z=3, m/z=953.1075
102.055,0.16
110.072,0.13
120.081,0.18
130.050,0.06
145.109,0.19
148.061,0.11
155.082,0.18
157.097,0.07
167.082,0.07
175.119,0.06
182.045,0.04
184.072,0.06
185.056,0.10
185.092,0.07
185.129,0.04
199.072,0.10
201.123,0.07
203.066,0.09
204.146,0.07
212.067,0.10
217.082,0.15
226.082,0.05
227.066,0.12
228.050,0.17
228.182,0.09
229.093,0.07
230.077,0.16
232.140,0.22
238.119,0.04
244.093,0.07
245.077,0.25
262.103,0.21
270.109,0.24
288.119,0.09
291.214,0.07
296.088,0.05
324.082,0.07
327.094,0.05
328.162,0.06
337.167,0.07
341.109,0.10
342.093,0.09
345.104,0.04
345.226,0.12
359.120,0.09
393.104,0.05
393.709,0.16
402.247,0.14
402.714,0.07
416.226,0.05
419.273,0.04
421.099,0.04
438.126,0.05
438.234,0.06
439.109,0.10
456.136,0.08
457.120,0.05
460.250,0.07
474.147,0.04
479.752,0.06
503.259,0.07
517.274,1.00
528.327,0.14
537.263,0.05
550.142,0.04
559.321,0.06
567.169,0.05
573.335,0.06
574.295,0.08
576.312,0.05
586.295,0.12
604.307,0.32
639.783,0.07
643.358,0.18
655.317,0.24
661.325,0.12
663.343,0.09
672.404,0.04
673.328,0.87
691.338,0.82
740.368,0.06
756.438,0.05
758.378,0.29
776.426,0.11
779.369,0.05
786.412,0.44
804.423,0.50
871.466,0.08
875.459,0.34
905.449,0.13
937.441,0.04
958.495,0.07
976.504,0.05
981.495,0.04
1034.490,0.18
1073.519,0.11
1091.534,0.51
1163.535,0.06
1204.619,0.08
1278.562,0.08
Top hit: [iTRAQ4plex]-SLGDSSLATDLPSAK[iTRAQ4plex]DDFEEDNNE
Confidence in the match: 99%
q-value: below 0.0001
Protein: Isoform 3 of Ankyrin-2 (Ank2, Q8C8R3-3)
Location: 1027-1050
Observed mass: 2856.301 Da
Identified fragments: 148.061: y1, 262.103: y2, 232.140: b1, 345.226: b2, 402.247: b3, 517.274: b4, 604.307: b5, 691.338: b6, 804.423: b7, 875.459: b8, 976.504: b9, 1091.534: b10, 1204.619: b11, 981.495: b17(2+), 130.050: y1-H2O, 244.093: y2-H2O, 245.077: y2-NH3, 359.120: y3-NH3, 474.147: y4-NH3, 586.295: b5-H2O, 673.328: b6-H2O, 786.412: b7-H2O, 958.495: b9-H2O, 1073.519: b10-H2O, 204.146: a1, 576.312: a5, 663.343: a6, 776.426: a7, 157.097: int PS-CO, 167.082: int PS-H2O, 185.056: int DS-H2O, 185.092: int PS, 185.129: int LA, 199.072: int TD-H2O, 201.123: int SL, 203.066: int DS, 217.082: int TD, 229.093: int NN, 230.077: int DN, 270.109: int ATD-H2O, 288.119: int ATD, 503.259: int K[iTRAQ4plex]DD, 528.327: int PSAK[iTRAQ4plex], 574.295: int AK[iTRAQ4plex]DD, 758.378: int PSAK[iTRAQ4plex]DD, 102.055: immonium E, 120.081: immonium F, 145.109: tag ion

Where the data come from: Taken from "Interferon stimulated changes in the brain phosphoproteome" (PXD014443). The sample comes from Mus musculus. The sample: material: primary astrocytes; extract: singly phosphorylated peptides; fraction: 2. Proteolysis: trypsin. The experiment used Q Exactive as its mass spectrometer.